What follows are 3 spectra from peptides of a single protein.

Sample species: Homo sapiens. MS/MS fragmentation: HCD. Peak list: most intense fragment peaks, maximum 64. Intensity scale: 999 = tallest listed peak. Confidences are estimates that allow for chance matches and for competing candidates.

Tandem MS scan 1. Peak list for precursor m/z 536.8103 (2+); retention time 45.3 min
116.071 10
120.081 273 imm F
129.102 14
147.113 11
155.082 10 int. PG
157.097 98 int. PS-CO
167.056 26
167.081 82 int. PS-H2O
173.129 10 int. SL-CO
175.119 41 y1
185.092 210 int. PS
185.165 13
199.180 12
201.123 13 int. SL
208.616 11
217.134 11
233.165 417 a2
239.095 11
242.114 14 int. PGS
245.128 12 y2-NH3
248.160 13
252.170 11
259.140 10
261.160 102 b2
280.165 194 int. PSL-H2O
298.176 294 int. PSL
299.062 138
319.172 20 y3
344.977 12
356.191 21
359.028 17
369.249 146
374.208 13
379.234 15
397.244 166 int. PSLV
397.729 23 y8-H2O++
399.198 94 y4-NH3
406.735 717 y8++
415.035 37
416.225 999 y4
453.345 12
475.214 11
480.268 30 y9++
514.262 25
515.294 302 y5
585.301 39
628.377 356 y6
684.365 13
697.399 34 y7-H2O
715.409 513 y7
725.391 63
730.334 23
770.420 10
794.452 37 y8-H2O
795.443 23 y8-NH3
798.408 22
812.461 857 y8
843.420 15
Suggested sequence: LFPSLVPGSR (confident)

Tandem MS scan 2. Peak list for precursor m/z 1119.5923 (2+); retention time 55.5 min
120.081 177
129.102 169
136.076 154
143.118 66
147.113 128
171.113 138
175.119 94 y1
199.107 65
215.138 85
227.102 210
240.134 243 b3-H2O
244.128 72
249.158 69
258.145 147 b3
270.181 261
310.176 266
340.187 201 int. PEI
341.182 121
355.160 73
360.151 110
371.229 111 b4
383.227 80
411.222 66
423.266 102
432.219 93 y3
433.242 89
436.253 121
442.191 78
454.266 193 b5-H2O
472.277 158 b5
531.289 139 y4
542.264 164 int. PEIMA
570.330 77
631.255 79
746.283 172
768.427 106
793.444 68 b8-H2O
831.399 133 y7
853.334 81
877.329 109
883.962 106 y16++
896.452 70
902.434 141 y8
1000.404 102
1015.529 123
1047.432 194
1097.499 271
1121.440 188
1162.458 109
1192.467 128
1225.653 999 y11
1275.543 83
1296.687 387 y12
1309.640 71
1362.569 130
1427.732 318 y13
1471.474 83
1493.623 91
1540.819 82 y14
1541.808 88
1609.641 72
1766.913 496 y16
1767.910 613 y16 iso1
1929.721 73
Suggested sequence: ASVLTPEIMAPILANADVQER (confident)

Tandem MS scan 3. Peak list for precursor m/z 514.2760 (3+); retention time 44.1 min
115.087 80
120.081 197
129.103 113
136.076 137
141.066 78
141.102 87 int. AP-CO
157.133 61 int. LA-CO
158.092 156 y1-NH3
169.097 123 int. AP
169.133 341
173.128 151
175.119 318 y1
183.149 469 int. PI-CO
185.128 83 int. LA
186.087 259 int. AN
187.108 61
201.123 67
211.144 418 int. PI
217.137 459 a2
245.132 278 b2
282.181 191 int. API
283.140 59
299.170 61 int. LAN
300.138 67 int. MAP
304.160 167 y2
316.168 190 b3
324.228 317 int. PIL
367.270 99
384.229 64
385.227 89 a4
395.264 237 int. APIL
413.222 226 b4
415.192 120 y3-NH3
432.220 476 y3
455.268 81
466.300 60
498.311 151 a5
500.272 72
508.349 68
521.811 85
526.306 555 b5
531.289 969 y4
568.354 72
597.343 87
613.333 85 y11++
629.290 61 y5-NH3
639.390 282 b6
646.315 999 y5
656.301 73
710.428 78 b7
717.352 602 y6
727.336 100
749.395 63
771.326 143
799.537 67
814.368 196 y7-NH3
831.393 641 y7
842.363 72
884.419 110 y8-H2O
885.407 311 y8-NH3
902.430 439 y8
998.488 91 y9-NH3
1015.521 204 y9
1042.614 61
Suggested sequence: IMAPILANADVQER (confident)

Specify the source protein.
Proteasomal ubiquitin receptor ADRM1 (ADRM1, Q16186).

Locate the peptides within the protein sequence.
LFPSLVPGSR (7-16), ASVLTPEIMAPILANADVQER (289-309), IMAPILANADVQER (296-309).

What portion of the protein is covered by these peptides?
31 out of 407 residues (8%).